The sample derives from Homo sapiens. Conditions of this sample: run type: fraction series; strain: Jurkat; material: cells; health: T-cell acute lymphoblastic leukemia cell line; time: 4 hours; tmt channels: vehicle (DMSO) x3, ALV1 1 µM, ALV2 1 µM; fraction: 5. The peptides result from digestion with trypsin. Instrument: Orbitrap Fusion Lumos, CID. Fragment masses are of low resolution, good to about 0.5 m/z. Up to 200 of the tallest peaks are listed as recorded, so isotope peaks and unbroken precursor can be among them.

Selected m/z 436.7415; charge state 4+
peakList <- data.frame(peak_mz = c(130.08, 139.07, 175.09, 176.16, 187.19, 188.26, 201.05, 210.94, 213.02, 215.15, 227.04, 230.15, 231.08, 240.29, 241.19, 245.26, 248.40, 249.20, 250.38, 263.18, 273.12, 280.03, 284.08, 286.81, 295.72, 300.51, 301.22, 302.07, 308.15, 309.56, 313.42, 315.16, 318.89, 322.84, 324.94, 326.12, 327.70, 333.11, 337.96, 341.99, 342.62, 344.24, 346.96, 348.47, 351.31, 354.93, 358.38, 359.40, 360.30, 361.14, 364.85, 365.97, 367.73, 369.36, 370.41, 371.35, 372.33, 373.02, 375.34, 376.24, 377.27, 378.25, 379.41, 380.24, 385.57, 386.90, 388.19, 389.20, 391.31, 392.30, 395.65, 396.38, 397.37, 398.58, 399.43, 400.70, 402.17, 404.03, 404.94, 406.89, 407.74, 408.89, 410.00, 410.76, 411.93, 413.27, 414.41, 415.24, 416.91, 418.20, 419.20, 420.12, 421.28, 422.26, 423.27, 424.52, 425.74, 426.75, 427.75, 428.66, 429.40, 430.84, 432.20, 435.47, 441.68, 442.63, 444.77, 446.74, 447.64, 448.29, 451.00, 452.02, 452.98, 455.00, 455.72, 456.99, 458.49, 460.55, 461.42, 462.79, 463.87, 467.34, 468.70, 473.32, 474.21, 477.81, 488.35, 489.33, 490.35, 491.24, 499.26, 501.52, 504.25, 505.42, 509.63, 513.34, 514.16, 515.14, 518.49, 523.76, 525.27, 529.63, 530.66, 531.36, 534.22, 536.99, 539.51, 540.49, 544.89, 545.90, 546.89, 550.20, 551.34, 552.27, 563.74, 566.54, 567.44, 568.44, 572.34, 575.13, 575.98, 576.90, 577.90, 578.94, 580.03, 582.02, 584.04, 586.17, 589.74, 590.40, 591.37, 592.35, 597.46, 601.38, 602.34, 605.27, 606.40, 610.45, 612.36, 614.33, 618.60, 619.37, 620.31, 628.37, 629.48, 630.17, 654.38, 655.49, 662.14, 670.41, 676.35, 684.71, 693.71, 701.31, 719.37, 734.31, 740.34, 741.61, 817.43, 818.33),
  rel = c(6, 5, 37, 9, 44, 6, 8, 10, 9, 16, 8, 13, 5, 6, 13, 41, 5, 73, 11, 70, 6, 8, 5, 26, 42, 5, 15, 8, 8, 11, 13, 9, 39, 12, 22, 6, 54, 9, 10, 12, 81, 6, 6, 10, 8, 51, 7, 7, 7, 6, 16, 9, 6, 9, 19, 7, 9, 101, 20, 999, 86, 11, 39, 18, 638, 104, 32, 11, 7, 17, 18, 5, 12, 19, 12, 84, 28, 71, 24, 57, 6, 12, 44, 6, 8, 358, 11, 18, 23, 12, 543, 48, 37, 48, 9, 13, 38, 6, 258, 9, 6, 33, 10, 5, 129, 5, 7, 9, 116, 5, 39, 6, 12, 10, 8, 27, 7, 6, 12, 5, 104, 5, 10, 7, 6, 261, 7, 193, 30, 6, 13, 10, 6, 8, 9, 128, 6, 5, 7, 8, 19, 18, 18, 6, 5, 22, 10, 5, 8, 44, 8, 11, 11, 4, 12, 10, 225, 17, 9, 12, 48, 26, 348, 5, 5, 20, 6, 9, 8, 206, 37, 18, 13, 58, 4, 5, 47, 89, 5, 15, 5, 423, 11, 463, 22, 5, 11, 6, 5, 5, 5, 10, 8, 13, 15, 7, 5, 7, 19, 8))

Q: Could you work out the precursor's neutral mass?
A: 1742.937 Da, i.e. (m/z − 1.00728) × 4.

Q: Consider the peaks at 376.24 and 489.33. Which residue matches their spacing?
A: The gap amounts to 113.09; the matching residue is leucine or isoleucine (L/I) at residue mass 113.08.

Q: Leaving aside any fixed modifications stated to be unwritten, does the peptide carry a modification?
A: Yes. On the peptide: a TMT 6/10/11-plex tag on the N-terminus and a TMT 6/10/11-plex tag on K11.

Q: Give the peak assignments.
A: 376.24 is y1; 385.57 is b8(3+); 419.20 is b9(3+); 628.37 is b9(2+); 619.37 is b9-H2O(2+); 577.90 is b8(2+); 477.81 is b6(2+); 590.40 is y3; 489.33 is y2; 513.34 is b7(2+); 386.90 is y5-H2O(2+); 610.45 is y8(2+); 377.27 is y1+i; 400.70 is b5-H2O(2+) or b5-NH3(2+); 342.62 is b7(3+); 545.90 is y7(2+); 591.37 is y3+i; 388.19 is b2; 490.35 is y2+i; 389.20 is b2+i

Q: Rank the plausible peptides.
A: (tmt)-GTHEYHAETIK(tmt) [99%]